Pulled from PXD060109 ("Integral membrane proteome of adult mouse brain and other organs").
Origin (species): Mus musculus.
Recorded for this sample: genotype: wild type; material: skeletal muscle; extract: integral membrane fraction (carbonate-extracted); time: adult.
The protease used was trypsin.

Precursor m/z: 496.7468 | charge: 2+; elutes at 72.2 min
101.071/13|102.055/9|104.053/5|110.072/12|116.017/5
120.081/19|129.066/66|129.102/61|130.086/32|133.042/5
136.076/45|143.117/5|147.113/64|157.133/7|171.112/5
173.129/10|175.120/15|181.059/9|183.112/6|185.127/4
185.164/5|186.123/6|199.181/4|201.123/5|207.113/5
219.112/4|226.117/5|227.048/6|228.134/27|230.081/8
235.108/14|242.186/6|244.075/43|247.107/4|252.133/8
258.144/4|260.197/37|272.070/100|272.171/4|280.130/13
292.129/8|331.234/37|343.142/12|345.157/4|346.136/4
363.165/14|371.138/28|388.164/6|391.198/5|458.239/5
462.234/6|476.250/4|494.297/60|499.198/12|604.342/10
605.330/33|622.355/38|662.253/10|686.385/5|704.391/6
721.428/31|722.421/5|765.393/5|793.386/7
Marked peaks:
- y(1), 147.113
- y(2), 260.197
- y(3), 331.234
- y(4), 494.297
- y(5), 622.355
- y(6), 721.428
- b(2), 272.070
- b(3), 371.138
- b(4), 499.198
- y(1)-H2O, 129.102
- y(1)-NH3, 130.086
- y(2)-H2O, 242.186
- y(5)-NH3, 605.330
- y(6)-NH3, 704.391
- a(2), 244.075
- a(3), 343.142
- internal AL-CO, 157.133
- internal AL, 185.127
- internal YA-CO, 207.113
- internal VQ, 228.134
- internal YA, 235.108
- internal QY, 292.129
- internal QYA, 363.165
- internal C[Carbamidomethyl]VQ, 388.164
- internal VQY, 391.198
- internal VQYA, 462.234
- internal QYAL, 476.250
- immonium Q, 101.071
- immonium C(cam), 133.042
- immonium Y, 136.076
Call: [Gln->pyro-Glu]-QC[Carbamidomethyl]VQYALK (99%)
Modifications: cyclisation to pyroglutamate on the N-terminus and carbamidomethylation on C2
Elemental formula: C44H69N11O13S
Calculated monoisotopic mass: 991.4797 Da
Precursor mass error: -0.7 ppm
Explained intensity: 72%
From protein: Voltage-dependent L-type calcium channel subunit alpha-1S (Cacna1s, Q02789)
Protein positions: 1087-1094
Protein's organism: Mus musculus
Residues whose order the peaks leave open: Q1-C2